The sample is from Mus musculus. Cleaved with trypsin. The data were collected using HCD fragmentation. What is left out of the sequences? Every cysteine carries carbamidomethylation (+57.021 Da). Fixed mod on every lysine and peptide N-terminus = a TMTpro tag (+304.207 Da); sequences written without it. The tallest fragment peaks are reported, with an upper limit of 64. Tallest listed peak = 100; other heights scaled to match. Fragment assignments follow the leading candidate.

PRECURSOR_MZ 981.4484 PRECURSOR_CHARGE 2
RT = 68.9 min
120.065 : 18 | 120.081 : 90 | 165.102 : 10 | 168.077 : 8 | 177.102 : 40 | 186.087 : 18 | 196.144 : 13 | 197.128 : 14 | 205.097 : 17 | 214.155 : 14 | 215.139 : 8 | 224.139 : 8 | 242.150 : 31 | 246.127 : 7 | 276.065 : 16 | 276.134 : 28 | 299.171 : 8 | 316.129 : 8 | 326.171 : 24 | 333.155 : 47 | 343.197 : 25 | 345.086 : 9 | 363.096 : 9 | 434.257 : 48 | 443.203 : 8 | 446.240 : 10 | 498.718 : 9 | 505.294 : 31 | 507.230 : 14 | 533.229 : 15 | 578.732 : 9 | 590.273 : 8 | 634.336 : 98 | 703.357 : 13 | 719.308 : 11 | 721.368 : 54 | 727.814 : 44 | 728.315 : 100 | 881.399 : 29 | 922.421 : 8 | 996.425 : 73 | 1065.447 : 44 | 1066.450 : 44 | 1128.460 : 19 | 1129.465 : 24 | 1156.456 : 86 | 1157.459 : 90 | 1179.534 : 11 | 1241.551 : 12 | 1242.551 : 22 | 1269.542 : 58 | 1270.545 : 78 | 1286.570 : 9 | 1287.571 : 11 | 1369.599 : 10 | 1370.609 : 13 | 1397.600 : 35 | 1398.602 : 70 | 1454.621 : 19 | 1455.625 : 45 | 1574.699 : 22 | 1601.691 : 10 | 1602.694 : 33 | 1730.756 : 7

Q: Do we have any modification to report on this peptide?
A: Modifications to report: none.

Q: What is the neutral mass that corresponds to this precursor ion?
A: Using (m/z − 1.00728) × 2, the mass is 1960.882 Da.

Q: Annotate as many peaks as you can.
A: 120.065 -> y1 +T, 434.257 -> b1 +E, 505.294 -> b2 +A, 634.336 -> b3 +E, 721.368 -> b4 +S, 881.399 -> b5 +C, 996.425 -> b6 +D, 1156.456 -> b7 +C, 1269.542 -> b8 +L, 1397.600 -> b9 +Q, 1454.621 -> b10 +G, 1601.691 -> b11 +F, 215.139 -> y2-18, 343.197 -> y3-18, 703.357 -> b4-18, 1128.460 -> a7, 1241.551 -> a8, 1369.599 -> a9, 299.171 -> internal LQG, 333.155 -> internal QGF, 345.086 -> internal SCD-18, 363.096 -> internal SCD, 446.240 -> internal LQGF, 120.081 -> F immonium, 1129.465 -> a7+i, 1157.459 -> b7+i, 1270.545 -> b8+i, 1370.609 -> a9+i

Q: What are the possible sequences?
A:
1) EAESCDCLQGFQLT: 99%

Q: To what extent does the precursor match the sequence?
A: Compared with the calculated m/z (981.4488), the error amounts to -0.4 ppm.